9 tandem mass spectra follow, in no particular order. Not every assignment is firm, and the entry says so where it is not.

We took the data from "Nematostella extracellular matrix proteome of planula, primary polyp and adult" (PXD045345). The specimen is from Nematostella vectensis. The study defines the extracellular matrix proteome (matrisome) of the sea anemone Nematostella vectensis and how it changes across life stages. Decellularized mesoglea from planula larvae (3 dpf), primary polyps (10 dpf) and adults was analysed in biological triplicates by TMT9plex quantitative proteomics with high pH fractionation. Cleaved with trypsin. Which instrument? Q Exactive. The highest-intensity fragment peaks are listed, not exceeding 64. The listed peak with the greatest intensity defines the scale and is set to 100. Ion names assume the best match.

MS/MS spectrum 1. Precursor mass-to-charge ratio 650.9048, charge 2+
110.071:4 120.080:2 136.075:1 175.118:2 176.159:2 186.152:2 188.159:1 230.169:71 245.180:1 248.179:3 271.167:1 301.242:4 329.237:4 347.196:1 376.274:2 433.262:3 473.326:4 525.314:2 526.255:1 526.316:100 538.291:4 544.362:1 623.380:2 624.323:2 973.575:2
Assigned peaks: y1 +K(tmt) 376.274, y2 +P 473.326, y3 +A 544.362, b1 +(tmt)-V 329.237, a1 301.242, whole tag 230.169
Peptide call: (tmt)-VPTMVAPK(tmt)
P(correct): 55%

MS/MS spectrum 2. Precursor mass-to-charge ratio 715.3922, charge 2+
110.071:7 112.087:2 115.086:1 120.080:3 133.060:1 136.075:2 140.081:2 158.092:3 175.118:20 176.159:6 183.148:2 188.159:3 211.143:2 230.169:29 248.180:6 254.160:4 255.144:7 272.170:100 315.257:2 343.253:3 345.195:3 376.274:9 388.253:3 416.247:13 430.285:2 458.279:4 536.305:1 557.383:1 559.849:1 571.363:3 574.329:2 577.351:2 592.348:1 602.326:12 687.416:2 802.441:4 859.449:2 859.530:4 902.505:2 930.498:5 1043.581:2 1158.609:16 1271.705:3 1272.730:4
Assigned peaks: y1 +R 175.118, y2 +P 272.170, b1 +(tmt)-W 416.247, b2 +W 602.326, b4 +IS 802.441, b6 +GA 930.498, b7 +L 1043.581, b8 +D 1158.609, y1-NH3 158.092, y2-H2O 254.160, y2-NH3 255.144, a1 388.253, a2 574.329, a3 687.416, a6 902.505, immonium R-NH3 112.087, whole tag 230.169
Peptide call: (tmt)-WWISGALDPR
P(correct): 98%
Intensity explained: 74%; Order not fixed by the main ion series: I3-S4, G5-A6

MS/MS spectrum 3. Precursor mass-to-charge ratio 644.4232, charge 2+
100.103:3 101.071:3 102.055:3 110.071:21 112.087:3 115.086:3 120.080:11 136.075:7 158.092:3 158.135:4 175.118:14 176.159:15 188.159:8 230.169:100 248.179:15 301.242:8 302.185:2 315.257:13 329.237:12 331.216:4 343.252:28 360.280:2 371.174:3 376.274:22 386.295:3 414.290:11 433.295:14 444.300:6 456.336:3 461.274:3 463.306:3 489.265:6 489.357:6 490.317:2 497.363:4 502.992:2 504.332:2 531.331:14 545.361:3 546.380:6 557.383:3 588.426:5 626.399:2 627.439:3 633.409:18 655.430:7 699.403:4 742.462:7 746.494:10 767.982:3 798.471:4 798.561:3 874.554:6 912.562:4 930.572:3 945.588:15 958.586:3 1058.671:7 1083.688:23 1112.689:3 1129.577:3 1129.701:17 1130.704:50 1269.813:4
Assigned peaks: y1 +K(tmt) 376.274, y2 +G 433.295, y3 +L 546.380, y4 +S 633.409, y5 +I 746.494, y6 +Q 874.554, y7 +A 945.588, b1 +(tmt)-L 343.252, b2 +A 414.290, b4 +QI 655.430, b5 +S 742.462, b7 +LG 912.562, a1 315.257, a2 386.295, a4 627.439, immonium Q 101.071, whole tag 230.169
Peptide call: (tmt)-LAQISLGK(tmt)
P(correct): 98%
Intensity explained: 45%; Order not fixed by the main ion series: none

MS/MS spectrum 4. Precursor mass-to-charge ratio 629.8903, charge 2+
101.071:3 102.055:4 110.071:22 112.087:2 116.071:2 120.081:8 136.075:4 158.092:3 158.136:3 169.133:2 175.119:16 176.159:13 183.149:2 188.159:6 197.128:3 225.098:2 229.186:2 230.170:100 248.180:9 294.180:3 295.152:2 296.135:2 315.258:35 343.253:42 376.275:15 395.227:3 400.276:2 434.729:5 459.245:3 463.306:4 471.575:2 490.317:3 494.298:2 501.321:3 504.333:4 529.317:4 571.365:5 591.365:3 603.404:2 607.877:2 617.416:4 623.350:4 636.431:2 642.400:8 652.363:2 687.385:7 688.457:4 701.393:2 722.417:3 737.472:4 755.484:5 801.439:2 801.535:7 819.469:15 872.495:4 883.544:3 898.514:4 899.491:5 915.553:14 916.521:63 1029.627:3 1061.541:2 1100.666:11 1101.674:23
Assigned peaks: y1 +R 175.119, y5 623.350, y6 +V 722.417, y7 +P 819.469, y8 +P 916.521, b1 +(tmt)-I 343.253, b4 +PPV 636.431, b5 +T 737.472, y1-NH3 158.092, y8-H2O 898.514, y8-NH3 899.491, a1 315.258, internal PPV 294.180, internal PPVT 395.227, internal PPVTV 494.298, immonium R-NH3 112.087, immonium F 120.081, whole tag 230.170
Peptide call: (tmt)-IPPVTVTFR
P(correct): 95%
Intensity explained: 56%; Order not fixed by the main ion series: V6-F8

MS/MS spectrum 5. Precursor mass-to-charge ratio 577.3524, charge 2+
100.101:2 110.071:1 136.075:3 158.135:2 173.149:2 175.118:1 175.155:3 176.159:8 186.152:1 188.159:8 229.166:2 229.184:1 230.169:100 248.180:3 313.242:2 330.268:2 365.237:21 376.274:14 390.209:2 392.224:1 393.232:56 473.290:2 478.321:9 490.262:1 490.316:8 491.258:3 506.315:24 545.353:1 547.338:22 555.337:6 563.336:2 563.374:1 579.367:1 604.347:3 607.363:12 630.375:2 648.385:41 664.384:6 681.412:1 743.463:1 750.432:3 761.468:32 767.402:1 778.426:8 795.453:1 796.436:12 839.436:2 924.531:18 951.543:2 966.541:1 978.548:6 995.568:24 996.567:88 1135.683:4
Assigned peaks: none made
Peptide call: unidentified

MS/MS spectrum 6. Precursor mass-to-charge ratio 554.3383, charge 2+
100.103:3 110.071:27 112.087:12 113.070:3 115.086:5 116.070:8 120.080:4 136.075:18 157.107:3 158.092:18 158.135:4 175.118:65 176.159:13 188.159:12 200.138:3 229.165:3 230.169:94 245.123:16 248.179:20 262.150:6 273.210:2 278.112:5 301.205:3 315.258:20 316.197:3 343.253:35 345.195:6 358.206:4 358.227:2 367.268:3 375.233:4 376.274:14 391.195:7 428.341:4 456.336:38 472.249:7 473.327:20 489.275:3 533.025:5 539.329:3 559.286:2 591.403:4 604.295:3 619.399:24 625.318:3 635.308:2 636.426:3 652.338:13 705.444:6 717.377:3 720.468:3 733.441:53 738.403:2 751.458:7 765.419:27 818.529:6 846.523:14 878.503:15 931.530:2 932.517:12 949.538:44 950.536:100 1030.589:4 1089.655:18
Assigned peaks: y1 +R 175.118, y2 +S 262.150, y3 +L 375.233, y4 +N 489.275, y5 +Y 652.338, y6 +L 765.419, b1 +(tmt)-L 343.253, b2 +L 456.336, b3 +Y 619.399, b4 +N 733.441, b5 +L 846.523, y1-H2O 157.107, y1-NH3 158.092, y2-NH3 245.123, y3-NH3 358.206, y4-NH3 472.249, y5-NH3 635.308, a1 315.258, a2 428.341, a3 591.403, a4 705.444, a5 818.529, internal YN 278.112, internal LYN 391.195, immonium R-NH3 112.087, immonium Y 136.075, whole tag 230.169
Peptide call: (tmt)-LLYNLSR
P(correct): 95%
Intensity explained: 57%; Order not fixed by the main ion series: none

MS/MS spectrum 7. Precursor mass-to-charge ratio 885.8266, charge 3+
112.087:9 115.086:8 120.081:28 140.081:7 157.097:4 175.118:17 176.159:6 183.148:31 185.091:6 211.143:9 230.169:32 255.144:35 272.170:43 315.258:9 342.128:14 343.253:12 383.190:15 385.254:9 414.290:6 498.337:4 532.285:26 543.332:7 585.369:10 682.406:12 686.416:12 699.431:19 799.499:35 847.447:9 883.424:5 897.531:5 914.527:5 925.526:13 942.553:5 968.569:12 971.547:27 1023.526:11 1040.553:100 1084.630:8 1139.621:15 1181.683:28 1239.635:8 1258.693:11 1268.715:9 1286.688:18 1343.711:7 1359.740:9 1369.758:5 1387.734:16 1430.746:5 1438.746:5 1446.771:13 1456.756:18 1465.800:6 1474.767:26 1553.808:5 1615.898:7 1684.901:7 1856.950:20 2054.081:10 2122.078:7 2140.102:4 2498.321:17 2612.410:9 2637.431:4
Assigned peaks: none made
Peptide call: no peptide assigned

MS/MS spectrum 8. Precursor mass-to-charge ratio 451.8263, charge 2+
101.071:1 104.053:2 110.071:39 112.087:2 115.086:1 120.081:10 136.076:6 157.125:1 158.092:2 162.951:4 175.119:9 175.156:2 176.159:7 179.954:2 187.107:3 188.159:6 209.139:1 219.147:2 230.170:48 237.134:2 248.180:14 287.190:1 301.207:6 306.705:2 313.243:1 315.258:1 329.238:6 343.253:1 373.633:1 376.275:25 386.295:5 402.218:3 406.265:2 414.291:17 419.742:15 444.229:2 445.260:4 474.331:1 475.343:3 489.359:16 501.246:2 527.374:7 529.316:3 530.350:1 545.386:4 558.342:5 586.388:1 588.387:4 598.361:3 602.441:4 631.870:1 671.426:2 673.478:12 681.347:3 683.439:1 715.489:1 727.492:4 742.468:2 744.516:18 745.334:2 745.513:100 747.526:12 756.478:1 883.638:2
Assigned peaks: none made
Peptide call: unassigned

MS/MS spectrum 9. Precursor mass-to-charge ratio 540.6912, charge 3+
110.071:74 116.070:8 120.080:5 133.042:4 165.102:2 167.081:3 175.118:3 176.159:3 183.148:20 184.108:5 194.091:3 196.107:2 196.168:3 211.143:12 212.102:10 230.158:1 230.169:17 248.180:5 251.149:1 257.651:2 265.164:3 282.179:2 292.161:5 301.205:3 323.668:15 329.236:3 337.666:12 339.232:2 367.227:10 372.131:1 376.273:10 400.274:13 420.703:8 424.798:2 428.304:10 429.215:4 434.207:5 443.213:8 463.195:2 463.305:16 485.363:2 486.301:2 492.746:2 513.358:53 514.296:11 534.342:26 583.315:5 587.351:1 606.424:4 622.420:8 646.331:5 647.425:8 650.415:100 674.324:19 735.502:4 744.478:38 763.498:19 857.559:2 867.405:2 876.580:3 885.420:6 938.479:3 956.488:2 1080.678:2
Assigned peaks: y1 +K(tmt) 376.273, y2 +S 463.305, y3 +A 534.342, y4 +L 647.425, y5 +P 744.478, y6 +L 857.559, b1 +(tmt)-A 301.205, b2 +V 400.274, b3 +I 513.358, b4 +H 650.415, b5 +L 763.498, b6 +L 876.580, a3 485.363, a4 622.420, a5 735.502, internal LP-CO 183.148, internal LP 211.143, internal IH 251.149, internal PLA 282.179, immonium H 110.071, whole tag 230.169
Peptide call: (tmt)-AVIHLLPLASK(tmt)
P(correct): 99%
Intensity explained: 67%; Order not fixed by the main ion series: none